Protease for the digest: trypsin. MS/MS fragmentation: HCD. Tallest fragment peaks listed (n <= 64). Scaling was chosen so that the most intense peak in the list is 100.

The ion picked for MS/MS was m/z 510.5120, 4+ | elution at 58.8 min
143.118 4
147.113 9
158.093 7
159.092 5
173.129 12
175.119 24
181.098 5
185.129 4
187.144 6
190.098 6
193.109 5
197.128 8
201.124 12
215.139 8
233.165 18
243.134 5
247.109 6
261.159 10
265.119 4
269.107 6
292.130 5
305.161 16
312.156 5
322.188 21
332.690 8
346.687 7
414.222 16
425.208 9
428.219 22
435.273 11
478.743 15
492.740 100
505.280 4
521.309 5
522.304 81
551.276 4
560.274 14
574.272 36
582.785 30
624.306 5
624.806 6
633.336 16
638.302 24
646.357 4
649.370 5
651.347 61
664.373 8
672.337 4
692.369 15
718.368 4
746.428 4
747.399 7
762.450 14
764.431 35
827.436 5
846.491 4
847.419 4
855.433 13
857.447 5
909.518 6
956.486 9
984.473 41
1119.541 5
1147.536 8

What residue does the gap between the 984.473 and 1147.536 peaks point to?
A residue mass of 163.063, that of tyrosine (Y), matches the observed gap of 163.063.

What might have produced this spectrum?
HMRPGLYEYQLESLFR - almost certain

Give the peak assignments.
158.093 (y1-17); 173.129 (internal SL-28); 175.119 (y1); 201.124 (internal SL); 215.139 (internal LE-28); 233.165 (internal LF-28); 243.134 (internal LE); 261.159 (internal LF); 269.107 (b2); 292.130 (internal YQ); 305.161 (y2-17); 322.188 (y2); 346.687 (b6^2); 425.208 (b3); 428.219 (b7^2); 435.273 (y3); 492.740 (b8^2); 505.280 (y4-17); 522.304 (y4); 560.274 (internal PGLYE); 574.272 (b9^2); 633.336 (y5-18); 638.302 (b10^2); 651.347 (y5); 664.373 (a6); 692.369 (b6); 747.399 (y6-17); 764.431 (y6); 827.436 (a7); 855.433 (b7); 984.473 (b8); 1119.541 (a9); 1147.536 (b9)

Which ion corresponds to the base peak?
m/z 492.740 = b8^2; the first 8 residues (HMRPGLYE), charge 2+.

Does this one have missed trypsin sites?
Zero.